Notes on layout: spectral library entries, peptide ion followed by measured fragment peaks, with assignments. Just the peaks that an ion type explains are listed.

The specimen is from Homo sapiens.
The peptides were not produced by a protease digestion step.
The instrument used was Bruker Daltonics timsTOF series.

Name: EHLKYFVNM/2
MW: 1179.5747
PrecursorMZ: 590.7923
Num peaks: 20
247.0740 13 y2-NH3
267.1040 29 b2
362.1770 25 b3-H2O
380.1890 34 b3
450.2370 10 b7-H2O²⁺
538.2990 18 internal-KYFV
653.3320 71 b5-H2O
671.3450 55 b5
790.4100 26 a6
800.4030 36 b6-H2O
801.3920 84 y6
818.4130 100 b6
889.4860 47 a7
899.4670 69 b7-H2O
917.4820 80 b7
1013.5040 11 b8-H2O
1014.5060 71 b8-NH3
1031.5220 59 b8
1032.5081 47 b8 isotope
1180.5660 56 p
Confidence: 99%

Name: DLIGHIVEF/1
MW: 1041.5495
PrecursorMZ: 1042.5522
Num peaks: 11
479.2540 7 internal-HIVE
508.2830 16 a5
536.2780 77 b5
621.3620 35 a6
644.3290 23 y5
649.3600 100 b6
701.3530 16 y6
748.4300 80 b7
814.4380 10 y7
877.4650 41 b8
927.5260 8 y8
Confidence: 99%